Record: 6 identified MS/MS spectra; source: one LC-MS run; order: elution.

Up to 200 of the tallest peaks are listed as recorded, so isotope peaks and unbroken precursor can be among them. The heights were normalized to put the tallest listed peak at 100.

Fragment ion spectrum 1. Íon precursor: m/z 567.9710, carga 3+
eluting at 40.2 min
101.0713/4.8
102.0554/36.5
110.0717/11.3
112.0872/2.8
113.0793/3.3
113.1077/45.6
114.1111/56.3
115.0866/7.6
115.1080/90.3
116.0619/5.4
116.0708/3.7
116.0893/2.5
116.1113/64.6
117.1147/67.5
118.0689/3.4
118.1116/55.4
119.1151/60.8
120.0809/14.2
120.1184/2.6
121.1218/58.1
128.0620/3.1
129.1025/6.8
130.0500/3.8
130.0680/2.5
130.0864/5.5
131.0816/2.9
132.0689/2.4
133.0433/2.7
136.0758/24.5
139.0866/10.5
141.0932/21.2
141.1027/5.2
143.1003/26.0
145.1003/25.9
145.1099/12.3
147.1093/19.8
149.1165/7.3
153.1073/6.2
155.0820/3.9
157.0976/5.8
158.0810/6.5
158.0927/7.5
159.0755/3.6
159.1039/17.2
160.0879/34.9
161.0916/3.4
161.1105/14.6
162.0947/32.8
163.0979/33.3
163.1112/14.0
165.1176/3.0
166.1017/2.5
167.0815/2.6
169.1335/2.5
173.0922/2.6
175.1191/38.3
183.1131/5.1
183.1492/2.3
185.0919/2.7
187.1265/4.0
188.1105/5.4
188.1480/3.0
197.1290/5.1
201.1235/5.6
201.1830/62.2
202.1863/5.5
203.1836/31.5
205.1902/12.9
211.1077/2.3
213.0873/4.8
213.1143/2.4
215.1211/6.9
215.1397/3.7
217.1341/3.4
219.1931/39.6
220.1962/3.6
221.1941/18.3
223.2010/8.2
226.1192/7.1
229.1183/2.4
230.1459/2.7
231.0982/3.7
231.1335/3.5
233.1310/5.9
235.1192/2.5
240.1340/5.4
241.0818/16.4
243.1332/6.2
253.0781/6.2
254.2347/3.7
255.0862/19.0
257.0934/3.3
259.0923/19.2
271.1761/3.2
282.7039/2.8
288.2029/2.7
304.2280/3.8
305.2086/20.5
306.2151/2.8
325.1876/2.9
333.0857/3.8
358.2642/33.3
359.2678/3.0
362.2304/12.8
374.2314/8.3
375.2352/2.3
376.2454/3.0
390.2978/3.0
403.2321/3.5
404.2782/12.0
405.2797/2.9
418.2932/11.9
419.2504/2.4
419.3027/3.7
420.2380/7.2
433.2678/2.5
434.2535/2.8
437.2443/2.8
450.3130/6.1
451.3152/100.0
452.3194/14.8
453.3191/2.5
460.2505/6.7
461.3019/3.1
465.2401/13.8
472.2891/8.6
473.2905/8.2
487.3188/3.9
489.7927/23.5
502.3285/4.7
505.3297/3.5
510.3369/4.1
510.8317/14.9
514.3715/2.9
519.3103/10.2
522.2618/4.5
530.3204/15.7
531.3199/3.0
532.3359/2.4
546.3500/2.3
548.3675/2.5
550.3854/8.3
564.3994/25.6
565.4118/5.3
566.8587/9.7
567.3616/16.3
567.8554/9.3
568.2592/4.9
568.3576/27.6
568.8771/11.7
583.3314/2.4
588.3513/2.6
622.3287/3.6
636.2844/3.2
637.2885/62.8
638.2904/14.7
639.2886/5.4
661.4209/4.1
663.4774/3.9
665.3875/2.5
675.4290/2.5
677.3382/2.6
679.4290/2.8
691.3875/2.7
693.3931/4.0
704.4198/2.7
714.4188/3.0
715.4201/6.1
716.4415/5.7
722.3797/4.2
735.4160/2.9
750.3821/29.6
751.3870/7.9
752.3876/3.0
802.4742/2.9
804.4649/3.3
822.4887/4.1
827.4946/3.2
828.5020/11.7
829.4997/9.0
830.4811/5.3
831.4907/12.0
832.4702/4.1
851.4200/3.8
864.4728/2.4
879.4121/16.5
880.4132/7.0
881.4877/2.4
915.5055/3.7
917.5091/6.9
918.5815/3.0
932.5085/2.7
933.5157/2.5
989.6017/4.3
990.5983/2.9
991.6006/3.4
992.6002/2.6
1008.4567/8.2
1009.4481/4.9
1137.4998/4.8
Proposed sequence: [iTRAQ8plex]-C[Carbamidomethyl]GDLEEELK[iTRAQ8plex] at M+1
Confidence in the match: 0.99
Competing matches: none in contention
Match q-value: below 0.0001
Assigned peaks:
- y1, 451.3152
- reporter ion, 115.1080
- reporter ion, 117.1147
- reporter ion, 116.1113
- b3, 637.2885
- reporter ion, 119.1151
- reporter ion, 121.1218
- reporter ion, 114.1111
- reporter ion, 118.1116
- reporter ion, 113.1077
- imm(E), 102.0554
- y2, 564.3994
- cleaved tag, 305.2086
- b5, 879.4121
- y1 M+1, 452.3194
- b3 M+1, 638.2904
- b1, 465.2401
- b6, 1008.4567
- b5 M+1, 880.4132
- b3 M+2, 639.2886
- b7, 1137.4998
- b2, 522.2618
- y4, 822.4887
- a5, 851.4200
- y4-NH3 2+, 403.2321
- y4-H2O, 804.4649
- y2 2+, 282.7039
- cleaved tag M+1, 306.2151
- a1, 437.2443
- imm(C(cam)), 133.0433
- reporter ion, 120.1184
- y3-H2O, 675.4290
- y1 M+2, 453.3191

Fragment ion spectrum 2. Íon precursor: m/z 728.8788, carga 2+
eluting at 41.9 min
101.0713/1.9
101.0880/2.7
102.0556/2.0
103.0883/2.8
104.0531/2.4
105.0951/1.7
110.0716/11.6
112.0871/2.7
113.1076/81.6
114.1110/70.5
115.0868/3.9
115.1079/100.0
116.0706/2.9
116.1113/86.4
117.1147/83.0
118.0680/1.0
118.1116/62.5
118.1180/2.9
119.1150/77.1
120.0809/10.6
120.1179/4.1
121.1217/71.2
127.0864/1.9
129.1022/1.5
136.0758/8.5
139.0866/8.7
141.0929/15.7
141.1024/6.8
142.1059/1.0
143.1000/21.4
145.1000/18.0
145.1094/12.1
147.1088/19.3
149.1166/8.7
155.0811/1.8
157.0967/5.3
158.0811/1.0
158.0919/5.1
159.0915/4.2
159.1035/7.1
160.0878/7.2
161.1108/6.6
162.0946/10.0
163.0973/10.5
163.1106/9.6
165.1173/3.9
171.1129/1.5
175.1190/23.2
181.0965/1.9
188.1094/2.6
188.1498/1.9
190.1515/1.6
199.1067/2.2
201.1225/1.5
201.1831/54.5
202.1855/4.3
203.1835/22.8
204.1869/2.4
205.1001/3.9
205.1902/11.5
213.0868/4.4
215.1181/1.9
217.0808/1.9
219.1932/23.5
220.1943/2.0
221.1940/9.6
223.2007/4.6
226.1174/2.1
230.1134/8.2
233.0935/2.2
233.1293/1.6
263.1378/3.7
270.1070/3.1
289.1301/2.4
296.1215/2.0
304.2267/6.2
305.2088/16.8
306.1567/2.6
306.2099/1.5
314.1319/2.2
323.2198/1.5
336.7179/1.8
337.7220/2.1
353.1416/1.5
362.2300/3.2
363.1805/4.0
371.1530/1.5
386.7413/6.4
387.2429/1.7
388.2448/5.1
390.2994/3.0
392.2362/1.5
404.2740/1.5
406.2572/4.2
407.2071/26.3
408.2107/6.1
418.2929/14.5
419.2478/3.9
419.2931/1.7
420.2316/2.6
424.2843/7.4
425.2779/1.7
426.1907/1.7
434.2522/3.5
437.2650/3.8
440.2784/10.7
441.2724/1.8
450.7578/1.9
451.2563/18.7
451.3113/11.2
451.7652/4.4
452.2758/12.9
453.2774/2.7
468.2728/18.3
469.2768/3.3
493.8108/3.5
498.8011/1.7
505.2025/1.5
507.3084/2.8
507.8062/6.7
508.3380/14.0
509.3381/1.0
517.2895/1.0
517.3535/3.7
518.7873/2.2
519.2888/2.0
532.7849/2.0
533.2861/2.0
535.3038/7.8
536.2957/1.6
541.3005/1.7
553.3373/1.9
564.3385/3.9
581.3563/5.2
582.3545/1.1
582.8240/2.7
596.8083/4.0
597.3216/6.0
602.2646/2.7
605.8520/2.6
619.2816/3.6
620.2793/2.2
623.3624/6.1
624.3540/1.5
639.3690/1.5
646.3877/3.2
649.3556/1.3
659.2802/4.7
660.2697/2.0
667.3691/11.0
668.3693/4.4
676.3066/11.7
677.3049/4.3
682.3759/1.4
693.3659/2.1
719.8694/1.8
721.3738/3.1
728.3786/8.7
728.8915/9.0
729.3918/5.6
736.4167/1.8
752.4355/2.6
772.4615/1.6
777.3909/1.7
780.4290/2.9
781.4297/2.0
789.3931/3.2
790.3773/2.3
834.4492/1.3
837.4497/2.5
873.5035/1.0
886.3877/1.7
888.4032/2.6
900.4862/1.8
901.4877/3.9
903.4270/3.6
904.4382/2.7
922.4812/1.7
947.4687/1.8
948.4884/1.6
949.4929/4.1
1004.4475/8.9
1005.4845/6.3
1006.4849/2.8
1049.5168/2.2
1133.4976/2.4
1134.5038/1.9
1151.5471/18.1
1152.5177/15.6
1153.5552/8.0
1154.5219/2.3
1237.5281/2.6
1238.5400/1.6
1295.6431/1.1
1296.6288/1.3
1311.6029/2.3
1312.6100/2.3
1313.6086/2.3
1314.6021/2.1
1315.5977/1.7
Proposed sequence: [iTRAQ8plex]-FTNIGPDTMR at M+1
Confidence in the match: 0.99
Competing matches: none in contention
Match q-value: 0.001
Protein match: Fibronectin (FN1, P02751)
Protein's organism: Homo sapiens
Assigned peaks:
- reporter ion, 115.1079
- reporter ion, 116.1113
- reporter ion, 117.1147
- reporter ion, 113.1076
- reporter ion, 119.1150
- reporter ion, 121.1217
- reporter ion, 114.1110
- reporter ion, 118.1116
- y3, 407.2071
- y1, 175.1190
- cleaved tag, 305.2088
- b1, 452.2758
- y6, 676.3066
- b3, 667.3691
- precursor 2+, 728.3786
- a1, 424.2843
- y3 M+1, 408.2107
- y1-NH3, 158.0919
- y6-NH3, 659.2802
- b3 M+1, 668.3693
- y6 M+1, 677.3049
- reporter ion, 120.1179
- y8, 903.4270
- y5, 619.2816
- y7, 789.3931
- reporter ion, 118.1180
- y5-NH3, 602.2646
- y8 M+1, 904.4382
- b1 M+1, 453.2774
- imm(R-NH3), 112.0871
- y2, 306.1567
- imm(M), 104.0531
- y2-NH3, 289.1301
- y5 M+1, 620.2793
- b2, 553.3373
- precursor-NH3 2+, 719.8694
- y8-NH3, 886.3877
- cleaved tag M+1, 306.2099
- y4-NH3, 505.2025
- a3, 639.3690
- b3-H2O, 649.3556

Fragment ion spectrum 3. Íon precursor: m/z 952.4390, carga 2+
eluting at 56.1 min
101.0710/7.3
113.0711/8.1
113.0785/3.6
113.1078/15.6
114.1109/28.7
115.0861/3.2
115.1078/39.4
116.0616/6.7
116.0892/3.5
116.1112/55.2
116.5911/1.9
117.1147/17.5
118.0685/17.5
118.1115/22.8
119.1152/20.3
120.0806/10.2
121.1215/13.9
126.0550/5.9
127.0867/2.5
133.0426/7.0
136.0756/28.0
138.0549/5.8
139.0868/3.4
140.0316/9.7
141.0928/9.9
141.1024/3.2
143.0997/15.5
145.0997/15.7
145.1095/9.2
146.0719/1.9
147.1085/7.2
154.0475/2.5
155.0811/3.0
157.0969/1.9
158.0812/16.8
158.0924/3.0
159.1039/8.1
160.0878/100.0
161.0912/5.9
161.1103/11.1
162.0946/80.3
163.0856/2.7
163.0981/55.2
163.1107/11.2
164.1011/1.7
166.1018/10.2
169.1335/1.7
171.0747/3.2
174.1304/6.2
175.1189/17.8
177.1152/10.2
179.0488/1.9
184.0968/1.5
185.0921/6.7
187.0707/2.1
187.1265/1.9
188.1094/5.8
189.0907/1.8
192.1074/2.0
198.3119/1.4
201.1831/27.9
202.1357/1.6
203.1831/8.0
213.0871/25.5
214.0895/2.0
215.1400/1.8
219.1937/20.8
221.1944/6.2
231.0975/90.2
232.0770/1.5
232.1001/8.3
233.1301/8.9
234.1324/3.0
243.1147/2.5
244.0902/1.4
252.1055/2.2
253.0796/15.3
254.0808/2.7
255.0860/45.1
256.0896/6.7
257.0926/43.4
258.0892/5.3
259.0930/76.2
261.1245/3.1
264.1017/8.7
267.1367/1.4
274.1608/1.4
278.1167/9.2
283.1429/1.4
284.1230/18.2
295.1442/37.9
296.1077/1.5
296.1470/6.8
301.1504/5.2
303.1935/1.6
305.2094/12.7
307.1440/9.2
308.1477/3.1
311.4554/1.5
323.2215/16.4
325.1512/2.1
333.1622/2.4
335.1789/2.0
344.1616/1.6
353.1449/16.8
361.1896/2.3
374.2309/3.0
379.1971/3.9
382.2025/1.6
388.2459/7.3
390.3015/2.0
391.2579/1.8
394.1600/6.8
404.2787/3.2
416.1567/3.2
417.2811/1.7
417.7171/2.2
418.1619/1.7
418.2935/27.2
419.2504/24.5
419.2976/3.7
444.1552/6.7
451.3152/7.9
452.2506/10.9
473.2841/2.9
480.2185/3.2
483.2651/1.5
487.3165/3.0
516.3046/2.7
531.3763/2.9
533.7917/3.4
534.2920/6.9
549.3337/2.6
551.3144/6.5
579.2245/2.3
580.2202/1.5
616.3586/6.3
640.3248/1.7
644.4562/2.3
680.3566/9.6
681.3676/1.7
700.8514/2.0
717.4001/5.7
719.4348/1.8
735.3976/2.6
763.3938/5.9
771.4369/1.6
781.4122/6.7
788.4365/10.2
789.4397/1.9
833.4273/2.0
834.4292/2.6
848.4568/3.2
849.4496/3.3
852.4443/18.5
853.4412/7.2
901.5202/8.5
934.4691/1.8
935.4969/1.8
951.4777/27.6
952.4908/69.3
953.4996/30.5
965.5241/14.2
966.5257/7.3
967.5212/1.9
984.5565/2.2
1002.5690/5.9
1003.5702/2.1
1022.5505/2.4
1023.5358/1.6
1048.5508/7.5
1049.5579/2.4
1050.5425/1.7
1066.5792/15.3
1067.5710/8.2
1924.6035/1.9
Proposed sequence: [iTRAQ8plex]-M[Oxidation]VETALTPDAC[Carbamidomethyl]YPD at M+1
Confidence in the match: 0.99
Competing matches: none in contention
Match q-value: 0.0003
Protein match: Immunoglobulin J chain (JCHAIN, P01591)
Protein's organism: Homo sapiens
Assigned peaks:
- y2, 231.0975
- reporter ion, 116.1112
- reporter ion, 115.1078
- reporter ion, 114.1109
- imm(Y), 136.0756
- y2-H2O, 213.0871
- reporter ion, 118.1115
- reporter ion, 119.1152
- b5, 852.4443
- internal-PDA, 284.1230
- reporter ion, 117.1147
- reporter ion, 113.1078
- b7, 1066.5792
- b6, 965.5241
- reporter ion, 121.1215
- b1, 452.2506
- b3, 680.3566
- y2 M+1, 232.1001
- b7-H2O, 1048.5508
- b6 M+1, 966.5257
- b5 M+1, 853.4412
- imm(C(cam)), 133.0426
- y3, 394.1600
- b4, 781.4122
- internal-PDAC[Carbamidomethyl], 444.1552
- b2, 551.3144
- b3-CH4SO, 616.3586
- b4-H2O, 763.3938
- b2-CH4SO, 487.3165
- b5-H2O, 834.4292
- b7-H2O M+1, 1049.5579
- y2-H2O M+1, 214.0895
- b6 M+2, 967.5212

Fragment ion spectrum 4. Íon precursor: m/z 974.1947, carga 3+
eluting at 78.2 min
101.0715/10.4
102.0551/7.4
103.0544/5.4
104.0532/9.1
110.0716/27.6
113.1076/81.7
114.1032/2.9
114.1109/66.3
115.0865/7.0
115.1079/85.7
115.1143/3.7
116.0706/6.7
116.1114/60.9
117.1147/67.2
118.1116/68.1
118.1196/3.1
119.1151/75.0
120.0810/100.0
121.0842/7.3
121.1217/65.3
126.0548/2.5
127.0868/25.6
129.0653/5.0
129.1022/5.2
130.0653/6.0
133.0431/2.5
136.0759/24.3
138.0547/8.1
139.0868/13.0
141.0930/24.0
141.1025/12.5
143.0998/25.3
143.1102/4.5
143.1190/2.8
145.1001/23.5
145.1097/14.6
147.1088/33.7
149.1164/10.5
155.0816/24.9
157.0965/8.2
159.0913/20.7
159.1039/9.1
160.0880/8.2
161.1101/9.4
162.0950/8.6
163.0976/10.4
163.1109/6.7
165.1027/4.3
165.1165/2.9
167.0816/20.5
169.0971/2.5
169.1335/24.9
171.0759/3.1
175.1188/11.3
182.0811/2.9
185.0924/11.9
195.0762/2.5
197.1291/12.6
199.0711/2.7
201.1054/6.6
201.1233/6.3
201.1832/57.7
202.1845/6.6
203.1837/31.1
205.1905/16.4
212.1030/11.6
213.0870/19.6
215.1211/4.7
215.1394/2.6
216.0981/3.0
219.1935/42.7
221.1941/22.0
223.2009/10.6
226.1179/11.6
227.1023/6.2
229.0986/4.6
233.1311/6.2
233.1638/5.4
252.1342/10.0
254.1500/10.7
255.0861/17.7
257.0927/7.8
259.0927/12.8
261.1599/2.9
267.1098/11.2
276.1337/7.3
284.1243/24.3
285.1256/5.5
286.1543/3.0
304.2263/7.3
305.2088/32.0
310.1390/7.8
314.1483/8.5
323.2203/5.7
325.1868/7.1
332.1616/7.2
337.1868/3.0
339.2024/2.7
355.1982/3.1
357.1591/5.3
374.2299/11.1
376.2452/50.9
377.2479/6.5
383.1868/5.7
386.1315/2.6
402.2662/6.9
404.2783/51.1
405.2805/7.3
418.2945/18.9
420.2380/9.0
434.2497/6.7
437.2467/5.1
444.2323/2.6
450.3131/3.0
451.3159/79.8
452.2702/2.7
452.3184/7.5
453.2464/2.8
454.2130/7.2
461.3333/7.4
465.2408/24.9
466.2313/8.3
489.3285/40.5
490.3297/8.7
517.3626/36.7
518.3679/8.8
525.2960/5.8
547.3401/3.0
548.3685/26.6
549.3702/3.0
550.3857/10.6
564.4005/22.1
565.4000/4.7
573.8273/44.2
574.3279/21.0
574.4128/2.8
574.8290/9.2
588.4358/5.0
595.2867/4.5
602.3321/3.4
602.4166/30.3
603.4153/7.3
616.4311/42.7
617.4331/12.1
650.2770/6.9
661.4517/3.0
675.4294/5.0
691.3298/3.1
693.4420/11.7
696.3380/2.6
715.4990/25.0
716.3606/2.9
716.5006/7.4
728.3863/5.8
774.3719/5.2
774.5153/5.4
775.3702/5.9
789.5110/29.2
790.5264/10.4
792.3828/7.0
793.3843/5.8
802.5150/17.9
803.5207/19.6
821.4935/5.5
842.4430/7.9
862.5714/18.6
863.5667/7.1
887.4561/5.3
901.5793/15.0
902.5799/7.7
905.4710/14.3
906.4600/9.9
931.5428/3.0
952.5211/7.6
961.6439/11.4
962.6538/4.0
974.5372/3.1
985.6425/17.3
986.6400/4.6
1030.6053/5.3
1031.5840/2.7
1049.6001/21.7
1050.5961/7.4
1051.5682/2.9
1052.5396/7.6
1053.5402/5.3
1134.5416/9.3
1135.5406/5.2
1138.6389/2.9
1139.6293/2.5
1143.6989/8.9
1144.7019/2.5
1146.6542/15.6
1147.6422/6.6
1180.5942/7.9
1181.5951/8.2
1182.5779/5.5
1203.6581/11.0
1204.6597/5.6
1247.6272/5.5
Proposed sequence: [iTRAQ8plex]-VLVWVTDGGSSDPVGPPMQELK[iTRAQ8plex] at M+1
Confidence in the match: 0.99
Competing matches: none in contention
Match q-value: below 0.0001
Protein match: von Willebrand factor A domain-containing protein 1 (VWA1, Q6PCB0)
Protein's organism: Homo sapiens
Assigned peaks:
- reporter ion, 115.1079
- reporter ion, 113.1076
- y1, 451.3159
- reporter ion, 119.1151
- reporter ion, 118.1116
- reporter ion, 117.1147
- reporter ion, 114.1109
- reporter ion, 121.1217
- reporter ion, 116.1114
- b1, 404.2783
- y7 2+, 573.8273
- b3, 616.4311
- b2, 517.3626
- cleaved tag, 305.2088
- y2, 564.4005
- y6, 1049.6001
- y7 2+ M+1, 574.3279
- imm(W), 159.0913
- b4 M+1, 803.5207
- b4, 802.5150
- y7, 1146.6542
- b5, 901.5793
- b3 M+1, 617.4331
- y3, 693.4420
- y8, 1203.6581
- internal-PVG, 254.1500
- imm(Q), 101.0715
- internal-GPP, 252.1342
- y7 2+ M+2, 574.8290
- imm(M), 104.0532
- b2 M+1, 518.3679
- b5 M+1, 902.5799
- y1 M+1, 452.3184
- imm(E), 102.0551
- y6 M+1, 1050.5961
- b1 M+1, 405.2805
- internal-PPMQ, 454.2130
- y6 2+, 525.2960
- y8 M+1, 1204.6597
- y4, 821.4935
- a4, 774.5153
- internal-PMQ, 357.1591
- a3, 588.4358
- y3-H2O, 675.4294
- y2 M+1, 565.4000
- reporter ion, 115.1143
- y8 2+, 602.3321
- reporter ion, 118.1196
- reporter ion, 114.1032
- y6-H2O, 1031.5840
- internal-PPMQEL, 696.3380

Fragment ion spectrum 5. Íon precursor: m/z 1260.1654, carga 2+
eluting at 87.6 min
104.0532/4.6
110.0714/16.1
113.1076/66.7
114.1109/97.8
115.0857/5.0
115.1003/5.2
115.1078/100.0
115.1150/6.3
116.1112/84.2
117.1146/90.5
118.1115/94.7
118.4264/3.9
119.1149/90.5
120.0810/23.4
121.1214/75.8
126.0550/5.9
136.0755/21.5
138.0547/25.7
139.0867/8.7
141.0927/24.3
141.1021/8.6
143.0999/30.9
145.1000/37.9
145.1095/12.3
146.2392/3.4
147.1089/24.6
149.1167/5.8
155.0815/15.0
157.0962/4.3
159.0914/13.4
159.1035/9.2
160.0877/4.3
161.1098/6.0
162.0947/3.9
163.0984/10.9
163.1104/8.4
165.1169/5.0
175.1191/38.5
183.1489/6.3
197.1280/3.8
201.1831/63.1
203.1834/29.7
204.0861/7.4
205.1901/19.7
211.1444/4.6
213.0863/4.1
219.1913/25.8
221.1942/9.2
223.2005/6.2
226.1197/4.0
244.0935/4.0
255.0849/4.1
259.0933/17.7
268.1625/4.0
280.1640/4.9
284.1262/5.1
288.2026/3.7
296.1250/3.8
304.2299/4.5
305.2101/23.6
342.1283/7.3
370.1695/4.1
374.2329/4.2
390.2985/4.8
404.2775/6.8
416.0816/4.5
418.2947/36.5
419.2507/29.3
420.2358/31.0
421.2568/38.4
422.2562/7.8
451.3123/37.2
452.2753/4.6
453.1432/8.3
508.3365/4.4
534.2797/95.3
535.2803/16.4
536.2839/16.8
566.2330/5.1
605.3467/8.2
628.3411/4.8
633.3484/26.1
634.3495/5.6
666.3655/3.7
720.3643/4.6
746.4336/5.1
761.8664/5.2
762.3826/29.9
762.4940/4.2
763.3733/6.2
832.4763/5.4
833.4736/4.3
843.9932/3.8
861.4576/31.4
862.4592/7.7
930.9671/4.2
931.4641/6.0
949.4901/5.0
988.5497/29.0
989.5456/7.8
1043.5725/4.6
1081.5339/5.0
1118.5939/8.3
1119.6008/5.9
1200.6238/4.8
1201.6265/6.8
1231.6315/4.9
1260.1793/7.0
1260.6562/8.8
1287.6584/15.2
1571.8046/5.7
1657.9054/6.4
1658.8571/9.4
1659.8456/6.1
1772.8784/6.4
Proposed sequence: [iTRAQ8plex]-NDVLDSLGISPDLLPEDFVR at M+1
Confidence in the match: 0.99
Competing matches: none in contention
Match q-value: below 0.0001
Protein match: SUMO-activating enzyme subunit 1 (SAE1, Q9UBE0)
Protein's organism: Homo sapiens
Assigned peaks:
- reporter ion, 115.1078
- reporter ion, 114.1109
- b2, 534.2797
- reporter ion, 118.1115
- reporter ion, 117.1146
- reporter ion, 119.1149
- reporter ion, 116.1112
- reporter ion, 121.1214
- reporter ion, 113.1076
- y1, 175.1191
- y3, 421.2568
- b5, 861.4576
- y6, 762.3826
- b1, 419.2507
- y8, 988.5497
- b3, 633.3484
- cleaved tag, 305.2101
- y4, 536.2839
- b2 M+1, 535.2803
- y11, 1287.6584
- b8, 1118.5939
- a3, 605.3467
- y8 M+1, 989.5456
- y3 M+1, 422.2562
- b5 M+1, 862.4592
- internal-PED, 342.1283
- y10 M+1, 1201.6265
- y15, 1657.9054
- y16, 1772.8784
- reporter ion, 115.1150
- b6-NH3, 931.4641
- b8 M+1, 1119.6008
- b3 M+1, 634.3495
- b4, 746.4336
- y10, 1200.6238
- b7-H2O, 1043.5725

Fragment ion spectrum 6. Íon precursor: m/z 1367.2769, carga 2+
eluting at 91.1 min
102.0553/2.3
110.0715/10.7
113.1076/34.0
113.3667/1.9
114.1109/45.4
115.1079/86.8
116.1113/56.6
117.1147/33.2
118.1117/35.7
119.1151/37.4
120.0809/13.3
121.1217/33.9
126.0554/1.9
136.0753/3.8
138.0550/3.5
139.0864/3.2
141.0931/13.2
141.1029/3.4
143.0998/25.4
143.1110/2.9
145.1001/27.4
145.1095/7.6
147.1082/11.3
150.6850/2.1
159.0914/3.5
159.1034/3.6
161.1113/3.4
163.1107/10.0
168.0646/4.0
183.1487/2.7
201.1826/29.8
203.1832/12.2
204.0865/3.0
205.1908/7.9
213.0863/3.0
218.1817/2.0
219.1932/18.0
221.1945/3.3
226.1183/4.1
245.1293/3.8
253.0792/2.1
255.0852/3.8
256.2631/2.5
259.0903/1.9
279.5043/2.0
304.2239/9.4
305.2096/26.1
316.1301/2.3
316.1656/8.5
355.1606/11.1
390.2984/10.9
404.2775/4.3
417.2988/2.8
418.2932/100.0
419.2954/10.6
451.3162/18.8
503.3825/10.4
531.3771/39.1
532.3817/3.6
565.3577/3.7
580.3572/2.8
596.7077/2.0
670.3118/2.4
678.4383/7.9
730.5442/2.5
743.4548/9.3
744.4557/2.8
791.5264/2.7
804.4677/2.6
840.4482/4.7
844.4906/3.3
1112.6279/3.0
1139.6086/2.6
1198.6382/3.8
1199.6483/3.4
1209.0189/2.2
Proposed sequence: [iTRAQ8plex]-ILPDTPQEPFALWEILNK[iTRAQ8plex] at M+1
Confidence in the match: 0.90
Competing matches: none in contention
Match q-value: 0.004
Protein match: Collagen alpha-1(XIV) chain (COL14A1, Q05707)
Protein's organism: Homo sapiens
Assigned peaks:
- b1, 418.2932
- reporter ion, 115.1079
- reporter ion, 116.1113
- reporter ion, 114.1109
- b2, 531.3771
- reporter ion, 119.1151
- reporter ion, 118.1117
- reporter ion, 113.1076
- reporter ion, 121.1217
- reporter ion, 117.1147
- cleaved tag, 305.2096
- y1, 451.3162
- internal-PQE, 355.1606
- a1, 390.2984
- b1 M+1, 419.2954
- a2, 503.3825
- b4, 743.4548
- internal-PFA, 316.1656
- y3, 678.4383
- b8, 1198.6382
- y2, 565.3577
- b2 M+1, 532.3817
- imm(W), 159.0914
- b8 M+1, 1199.6483
- b5, 844.4906
- b4 M+1, 744.4557
- y4, 791.5264
- internal-PQEPFA, 670.3118
- imm(E), 102.0553

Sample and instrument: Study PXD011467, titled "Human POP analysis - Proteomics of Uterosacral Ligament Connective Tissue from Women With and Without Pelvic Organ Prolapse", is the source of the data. The sample is from Homo sapiens. Sample conditions: material: uterosacral ligament connective tissue. Protein digestion was performed with trypsin. Mass spectrometer: Q Exactive.